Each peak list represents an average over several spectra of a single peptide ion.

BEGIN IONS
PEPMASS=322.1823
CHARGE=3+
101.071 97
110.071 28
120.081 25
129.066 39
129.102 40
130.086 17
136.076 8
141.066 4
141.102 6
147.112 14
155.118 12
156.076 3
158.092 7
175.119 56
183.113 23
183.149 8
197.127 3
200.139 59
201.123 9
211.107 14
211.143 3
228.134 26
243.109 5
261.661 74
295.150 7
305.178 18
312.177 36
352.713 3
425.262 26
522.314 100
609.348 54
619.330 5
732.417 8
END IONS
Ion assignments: a2 101.07, immonium H 110.07, b2 129.07, y1-NH3 158.09, y1 175.12, internal LS-H2O 183.11, internal PL-CO 183.15, internal NL-CO 200.14, internal LS 201.12, internal PL 211.14, internal NL 228.13, b3 243.11, y4++ 261.66, y2-NH3 295.15, y5++ 305.18, y2 312.18, y6-H2O++ 352.71, y3 425.26, y4 522.31, y5 609.35
Best candidate: GANLSPLHR
P(correct): 0.99
Modifications: none
Elemental formula: C41H69N15O12
Monoisotopic mass: 963.5250 Da
Matched intensity: 81%
Source protein: 4-diphosphocytidyl-2-C-methyl-D-erythritol kinase (ispE, P62615)
Residues: 272-280
Protein's organism: Escherichia coli

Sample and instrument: The sample was sourced from Escherichia coli. For these spectra the fragmentation method was HCD.